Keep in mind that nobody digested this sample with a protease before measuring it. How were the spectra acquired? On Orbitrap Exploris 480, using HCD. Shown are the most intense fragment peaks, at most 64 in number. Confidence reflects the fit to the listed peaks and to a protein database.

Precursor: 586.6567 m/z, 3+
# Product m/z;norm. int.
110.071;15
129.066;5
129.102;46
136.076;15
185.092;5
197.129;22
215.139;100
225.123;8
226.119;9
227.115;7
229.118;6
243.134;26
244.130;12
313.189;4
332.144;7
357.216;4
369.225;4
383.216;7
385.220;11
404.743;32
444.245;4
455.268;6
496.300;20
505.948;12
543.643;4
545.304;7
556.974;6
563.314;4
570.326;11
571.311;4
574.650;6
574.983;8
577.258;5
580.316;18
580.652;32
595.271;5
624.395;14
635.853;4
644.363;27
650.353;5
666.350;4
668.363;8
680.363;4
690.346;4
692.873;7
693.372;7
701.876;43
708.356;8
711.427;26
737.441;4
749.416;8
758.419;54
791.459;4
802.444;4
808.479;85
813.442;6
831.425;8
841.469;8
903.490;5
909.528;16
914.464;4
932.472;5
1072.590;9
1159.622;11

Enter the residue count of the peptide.
It has 15 residues.

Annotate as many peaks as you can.
227.115 y2 | 383.216 y3 | 496.300 y4 | 624.395 y5 | 711.427 y6 | 808.479 y7 | 404.743 y7^2 | 909.528 y8 | 455.268 y8^2 | 1072.590 y9 | 1159.622 y10 | 580.316 y10^2 | 644.363 y11^2 | 701.876 y12^2 | 758.419 y13^2 | 505.948 y13^3 | 543.643 y14^3 | 243.134 b2 | 791.459 y7-NH3 | 571.311 y10-H2O^2 | 635.853 y11-NH3^2 | 692.873 y12-H2O^2 | 749.416 y13-H2O^2 | 225.123 b2-H2O | 668.363 b6-H2O | 831.425 b7-H2O | 932.472 b8-H2O | 215.139 a2 | 580.652 p-H2O^3 | 185.092 internal PS | 229.118 internal ID | 244.130 internal DK | 313.189 internal PSK | 357.216 internal IDK | 444.245 internal IDKS | 110.071 imm(H) | 136.076 imm(Y) | 693.372 y12-H2O^2 isotope

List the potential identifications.
1) EIIDKSYTPSKIRHA (prob. 99%)